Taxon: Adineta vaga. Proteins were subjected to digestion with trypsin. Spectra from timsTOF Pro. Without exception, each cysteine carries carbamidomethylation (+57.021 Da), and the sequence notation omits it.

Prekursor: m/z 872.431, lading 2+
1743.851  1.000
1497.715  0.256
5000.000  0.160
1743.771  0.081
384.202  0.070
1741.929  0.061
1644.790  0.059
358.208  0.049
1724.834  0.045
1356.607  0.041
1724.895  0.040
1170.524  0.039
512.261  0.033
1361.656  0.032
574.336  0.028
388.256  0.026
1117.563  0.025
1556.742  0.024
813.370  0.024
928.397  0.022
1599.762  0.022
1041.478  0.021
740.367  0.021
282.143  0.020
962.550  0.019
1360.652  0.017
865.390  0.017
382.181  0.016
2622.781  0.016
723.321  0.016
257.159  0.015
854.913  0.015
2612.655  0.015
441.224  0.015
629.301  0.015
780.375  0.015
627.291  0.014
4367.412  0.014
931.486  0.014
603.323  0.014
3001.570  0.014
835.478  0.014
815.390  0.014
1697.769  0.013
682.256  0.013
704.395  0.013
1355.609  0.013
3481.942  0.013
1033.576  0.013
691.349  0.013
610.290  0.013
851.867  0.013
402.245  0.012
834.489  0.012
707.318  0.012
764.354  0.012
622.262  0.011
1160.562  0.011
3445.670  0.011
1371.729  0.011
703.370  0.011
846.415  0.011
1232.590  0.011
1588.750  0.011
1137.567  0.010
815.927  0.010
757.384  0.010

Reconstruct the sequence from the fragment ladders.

Precursor record: m/z 872.431 | charge 2+ | neutral mass 1742.847 Da.

In the y series, reading runs from the C-terminus and begins at water plus a proton (19.018):
y 388.256: +369.238 = an unassigned stretch
y 574.336: +186.080 = W
y 703.370: +129.034 = E
y 931.486: +228.116 = a gap, perhaps D + L/I, or E + V
y 1117.563: +186.077 = W
y 1232.590: +115.027 = D
y 1360.652: +128.062 = a gap, perhaps Q, or A + G
y 1497.715: +137.063 = H
y 1644.790: +147.075 = F
MH+ minus the last y ion: 99.06 = V

b series, read from the N-terminus, starting from a proton (1.007):
b 384.202: +383.195 = an unassigned stretch
b 441.224: +57.022 = G
b 512.261: +71.037 = A
b 627.291: +115.030 = D
b 813.370: +186.079 = W
b 928.397: +115.027 = D
b 1041.478: +113.081 = L/I
b 1170.524: +129.046 = E
b 1356.607: +186.083 = W
Last b -> MH+ - H2O (whole peptide): 369.24 = an unassigned stretch

So far the sequence reads VFHGADWDLEW[369.238 Da], with masses in place of the unread parts. Leu and Ile weigh the same, so both are written L.

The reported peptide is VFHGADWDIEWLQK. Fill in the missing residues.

The gap of 369.238 is LQK, calculated 369.238.
Calculated mass 1742.842 Da; observed 1742.847 Da.

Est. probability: 0.99
Peak identities: y3 388.256; y4 574.336; y5 703.370; y7 931.486; y8 1117.563; y9 1232.590; y11 1360.652; y12 1497.715; y13 1644.790; b3 384.202; b4 441.224; b5 512.261; b6 627.291; b7 813.370; b8 928.397; b9 1041.478; b10 1170.524; b11 1356.607; y2-H2O 257.159; precursor 1743.851